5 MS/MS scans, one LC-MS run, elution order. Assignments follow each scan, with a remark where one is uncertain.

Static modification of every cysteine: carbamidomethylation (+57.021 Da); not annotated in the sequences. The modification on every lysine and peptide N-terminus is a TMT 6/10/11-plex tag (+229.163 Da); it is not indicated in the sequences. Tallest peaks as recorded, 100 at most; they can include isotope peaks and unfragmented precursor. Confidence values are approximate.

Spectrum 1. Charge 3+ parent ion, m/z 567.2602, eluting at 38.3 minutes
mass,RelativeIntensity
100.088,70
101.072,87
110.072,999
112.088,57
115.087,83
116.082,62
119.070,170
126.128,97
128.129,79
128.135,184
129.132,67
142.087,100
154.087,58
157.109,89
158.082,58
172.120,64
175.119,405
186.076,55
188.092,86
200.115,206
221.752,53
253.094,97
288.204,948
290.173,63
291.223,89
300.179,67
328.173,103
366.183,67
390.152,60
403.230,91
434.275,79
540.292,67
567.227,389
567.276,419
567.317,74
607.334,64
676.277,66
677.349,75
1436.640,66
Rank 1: unidentified
Neutral mass: 1698.759 Da

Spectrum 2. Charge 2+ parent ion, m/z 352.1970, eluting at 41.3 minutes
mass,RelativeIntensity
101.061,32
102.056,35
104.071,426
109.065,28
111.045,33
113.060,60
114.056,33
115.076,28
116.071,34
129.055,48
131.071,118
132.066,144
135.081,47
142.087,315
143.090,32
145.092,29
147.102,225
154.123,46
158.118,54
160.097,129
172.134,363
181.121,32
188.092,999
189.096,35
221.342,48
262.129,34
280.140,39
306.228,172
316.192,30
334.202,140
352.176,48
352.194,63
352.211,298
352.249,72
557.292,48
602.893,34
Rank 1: no confident match
Neutral mass: 702.379 Da

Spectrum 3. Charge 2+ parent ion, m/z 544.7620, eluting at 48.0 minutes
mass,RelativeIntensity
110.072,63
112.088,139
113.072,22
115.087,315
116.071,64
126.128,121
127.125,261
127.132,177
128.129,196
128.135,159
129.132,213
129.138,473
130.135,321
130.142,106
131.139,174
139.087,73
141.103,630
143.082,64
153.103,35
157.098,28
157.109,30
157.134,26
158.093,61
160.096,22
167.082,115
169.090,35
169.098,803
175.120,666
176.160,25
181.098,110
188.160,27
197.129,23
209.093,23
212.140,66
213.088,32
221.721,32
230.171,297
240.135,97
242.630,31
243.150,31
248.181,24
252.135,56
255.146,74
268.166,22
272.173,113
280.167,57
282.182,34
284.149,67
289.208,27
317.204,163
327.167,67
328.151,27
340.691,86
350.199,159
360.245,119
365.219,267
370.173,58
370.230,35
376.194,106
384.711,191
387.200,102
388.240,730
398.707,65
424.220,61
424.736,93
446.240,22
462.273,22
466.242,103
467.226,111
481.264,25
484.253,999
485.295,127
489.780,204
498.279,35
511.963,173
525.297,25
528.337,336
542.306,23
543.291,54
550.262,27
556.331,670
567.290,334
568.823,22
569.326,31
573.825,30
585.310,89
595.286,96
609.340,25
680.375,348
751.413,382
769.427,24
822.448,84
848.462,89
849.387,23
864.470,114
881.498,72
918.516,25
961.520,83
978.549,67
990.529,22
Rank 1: none found
Neutral mass: 1087.509 Da

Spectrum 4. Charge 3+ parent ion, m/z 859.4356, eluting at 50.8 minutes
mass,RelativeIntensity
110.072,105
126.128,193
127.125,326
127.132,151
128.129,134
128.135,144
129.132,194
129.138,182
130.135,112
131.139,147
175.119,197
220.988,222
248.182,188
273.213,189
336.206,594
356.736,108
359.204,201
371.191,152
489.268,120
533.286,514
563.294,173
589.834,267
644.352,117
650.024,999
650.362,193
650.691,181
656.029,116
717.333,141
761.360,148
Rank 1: no confident match
Neutral mass: 2575.285 Da

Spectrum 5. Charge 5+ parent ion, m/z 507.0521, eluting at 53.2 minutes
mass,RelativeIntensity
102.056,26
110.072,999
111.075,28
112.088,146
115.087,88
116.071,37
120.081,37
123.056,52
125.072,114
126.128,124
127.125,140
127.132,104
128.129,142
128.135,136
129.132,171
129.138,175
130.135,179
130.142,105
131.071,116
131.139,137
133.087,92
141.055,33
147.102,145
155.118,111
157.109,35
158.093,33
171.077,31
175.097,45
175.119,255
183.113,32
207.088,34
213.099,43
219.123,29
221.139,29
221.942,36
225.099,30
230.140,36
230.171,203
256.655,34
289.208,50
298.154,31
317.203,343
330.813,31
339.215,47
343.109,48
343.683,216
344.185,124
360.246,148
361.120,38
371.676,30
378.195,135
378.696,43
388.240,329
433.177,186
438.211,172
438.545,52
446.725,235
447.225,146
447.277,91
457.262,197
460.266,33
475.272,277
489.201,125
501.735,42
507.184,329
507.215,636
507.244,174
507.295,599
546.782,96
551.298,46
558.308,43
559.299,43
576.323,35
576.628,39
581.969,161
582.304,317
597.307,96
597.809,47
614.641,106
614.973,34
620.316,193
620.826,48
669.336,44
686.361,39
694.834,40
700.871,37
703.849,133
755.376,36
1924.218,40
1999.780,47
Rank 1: no confident match
Neutral mass: 2530.224 Da

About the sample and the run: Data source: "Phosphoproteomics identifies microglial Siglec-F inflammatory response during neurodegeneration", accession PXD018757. Organism: Mus musculus. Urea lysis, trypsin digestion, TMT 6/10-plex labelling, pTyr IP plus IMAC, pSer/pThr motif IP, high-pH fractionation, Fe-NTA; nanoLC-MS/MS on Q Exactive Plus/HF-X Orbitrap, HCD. Enzyme used for proteolysis: trypsin. The fragmentation method was HCD.